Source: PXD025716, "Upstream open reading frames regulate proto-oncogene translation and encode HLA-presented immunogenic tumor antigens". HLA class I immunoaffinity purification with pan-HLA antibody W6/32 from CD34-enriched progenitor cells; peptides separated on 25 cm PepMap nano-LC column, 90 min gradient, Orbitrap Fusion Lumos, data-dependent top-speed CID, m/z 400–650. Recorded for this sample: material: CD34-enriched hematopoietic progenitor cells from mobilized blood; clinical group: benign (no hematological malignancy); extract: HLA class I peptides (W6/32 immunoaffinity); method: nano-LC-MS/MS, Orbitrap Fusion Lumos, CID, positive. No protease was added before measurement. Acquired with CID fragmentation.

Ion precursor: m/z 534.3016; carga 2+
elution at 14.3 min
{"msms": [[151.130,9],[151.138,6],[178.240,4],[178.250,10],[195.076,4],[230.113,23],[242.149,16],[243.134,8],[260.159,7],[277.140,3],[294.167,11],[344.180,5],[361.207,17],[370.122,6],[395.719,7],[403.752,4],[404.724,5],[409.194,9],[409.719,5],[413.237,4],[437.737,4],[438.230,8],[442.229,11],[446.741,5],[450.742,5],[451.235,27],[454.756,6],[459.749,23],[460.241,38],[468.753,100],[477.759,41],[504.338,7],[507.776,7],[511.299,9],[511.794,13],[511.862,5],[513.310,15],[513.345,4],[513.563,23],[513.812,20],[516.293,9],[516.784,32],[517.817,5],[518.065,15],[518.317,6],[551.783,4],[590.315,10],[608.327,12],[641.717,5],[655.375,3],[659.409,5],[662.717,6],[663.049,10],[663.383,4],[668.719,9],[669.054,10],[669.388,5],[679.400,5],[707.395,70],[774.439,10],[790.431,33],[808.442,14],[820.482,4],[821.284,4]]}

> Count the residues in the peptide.
9 amino acid residues.

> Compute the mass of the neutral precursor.
Using (m/z − 1.00728) × 2, the mass is 1066.589 Da.

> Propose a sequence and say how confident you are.
HRDKAVTQL [0.99]

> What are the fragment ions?
230.11 -> internal-TQ, 242.15 -> y2-H2O, 243.13 -> y2-NH3, 260.16 -> y2, 277.14 -> b2-NH3, 294.17 -> b2, 344.18 -> y3-NH3, 361.21 -> y3, 395.72 -> b7-H2O²⁺, 404.72 -> b7²⁺, 409.19 -> b3, 459.75 -> b8-H2O²⁺, 460.24 -> b8-NH3²⁺, 468.75 -> b8²⁺, 590.32 -> b5-H2O, 608.33 -> b5, 659.41 -> y6, 679.40 -> a6, 707.40 -> b6, 774.44 -> y7, 790.43 -> b7-H2O, 808.44 -> b7

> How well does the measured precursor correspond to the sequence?
Calculation gives m/z 534.3014, hence an error of +0.3 ppm.

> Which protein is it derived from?
O-phosphoseryl-tRNA(Sec) selenium transferase (SEPSECS, Q9HD40), residues 383 to 391.